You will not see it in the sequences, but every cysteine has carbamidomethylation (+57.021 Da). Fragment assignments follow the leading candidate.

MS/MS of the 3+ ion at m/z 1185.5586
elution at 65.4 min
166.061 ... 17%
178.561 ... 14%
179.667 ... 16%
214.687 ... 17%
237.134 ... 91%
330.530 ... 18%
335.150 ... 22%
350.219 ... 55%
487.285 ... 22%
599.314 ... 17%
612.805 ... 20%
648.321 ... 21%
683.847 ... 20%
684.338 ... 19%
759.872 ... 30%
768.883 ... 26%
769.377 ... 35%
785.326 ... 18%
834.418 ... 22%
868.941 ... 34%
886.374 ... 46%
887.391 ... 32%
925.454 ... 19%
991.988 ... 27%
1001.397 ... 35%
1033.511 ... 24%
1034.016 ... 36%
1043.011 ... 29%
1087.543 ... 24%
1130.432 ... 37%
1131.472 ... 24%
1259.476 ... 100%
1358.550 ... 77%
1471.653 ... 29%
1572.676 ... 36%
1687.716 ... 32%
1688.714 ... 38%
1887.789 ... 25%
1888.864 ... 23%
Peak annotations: 335.150 -> y2; 785.326 -> y6; 886.374 -> y7; 1001.397 -> y8; 1130.432 -> y9; 1259.476 -> y10; 1358.550 -> y11; 1471.653 -> y12; 1572.676 -> y13; 1687.716 -> y14; 237.134 -> b2; 350.219 -> b3; 487.285 -> b4; 1087.543 -> b9; 612.805 -> b10++; 648.321 -> b11++; 683.847 -> b12++; 834.418 -> b15++; 991.988 -> b18++; 768.883 -> b14-H2O++; 769.377 -> b14-NH3++; 868.941 -> b16-H2O++; 1033.511 -> b19-H2O++; 1034.016 -> b19-NH3++; 1688.714 -> y14 iso1
Proposed peptide: VHIHATYHQHAASTISIDTLVEEDTGTYECR
Confidence: confident, 99%
PTMs: only the fixed ones
Molecular formula: C152H232N44O53S
Calculated mass: 3553.6532 Da
Precursor error: +0.2 ppm
Share of listed intensity explained: 76%
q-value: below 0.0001
Protein: Basigin (BSG, P35613)
Species: Homo sapiens
Stretches of unproven order: V1-H2, A5-Q9, S13-I15, S16-I17, G26-E29, C30-R31

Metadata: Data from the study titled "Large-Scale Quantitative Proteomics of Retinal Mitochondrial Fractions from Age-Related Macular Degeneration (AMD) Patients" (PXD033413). The sample was taken from Homo sapiens. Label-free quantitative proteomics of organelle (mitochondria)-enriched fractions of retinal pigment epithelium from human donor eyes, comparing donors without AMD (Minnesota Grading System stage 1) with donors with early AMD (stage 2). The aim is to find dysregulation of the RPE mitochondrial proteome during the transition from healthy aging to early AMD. Conditions of this sample: material: retinal pigment epithelium, organelle-enriched fraction; clinical group: early AMD (Minnesota Grading System stage 2). Digestion enzyme: trypsin. MS/MS acquired on Orbitrap Fusion Lumos.